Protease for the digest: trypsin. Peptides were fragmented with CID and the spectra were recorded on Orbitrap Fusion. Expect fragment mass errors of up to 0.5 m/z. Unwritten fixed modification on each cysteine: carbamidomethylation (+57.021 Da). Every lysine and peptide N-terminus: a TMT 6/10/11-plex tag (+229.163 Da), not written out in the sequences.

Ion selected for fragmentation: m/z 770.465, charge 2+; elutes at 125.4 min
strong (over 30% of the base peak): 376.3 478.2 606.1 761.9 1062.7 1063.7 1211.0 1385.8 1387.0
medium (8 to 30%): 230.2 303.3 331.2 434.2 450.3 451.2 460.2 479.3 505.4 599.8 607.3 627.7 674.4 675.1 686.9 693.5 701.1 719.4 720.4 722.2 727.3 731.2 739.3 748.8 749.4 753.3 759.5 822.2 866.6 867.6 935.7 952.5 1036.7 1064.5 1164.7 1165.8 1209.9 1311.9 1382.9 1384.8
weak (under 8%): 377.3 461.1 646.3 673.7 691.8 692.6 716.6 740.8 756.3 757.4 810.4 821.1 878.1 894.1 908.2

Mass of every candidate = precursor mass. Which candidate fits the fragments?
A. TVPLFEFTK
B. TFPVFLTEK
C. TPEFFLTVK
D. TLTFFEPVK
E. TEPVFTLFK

TFPVFLTEK, option B. Count the b and y ions that match: 8 for A, 13 for B, 4 for C, 6 for D and 5 for E.

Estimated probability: 99%
Fragment assignments: 303.3 a1 | 331.2 b1 | 376.3 y1 | 377.3 y1 isotope | 450.3 a2 | 478.2 b2 | 505.4 y2 | 646.3 a4 | 674.4 b4 | 719.4 y4 | 720.4 y4 isotope | 761.9 parent-H2O++ | 866.6 y5 | 1062.7 y7 | 1164.7 b8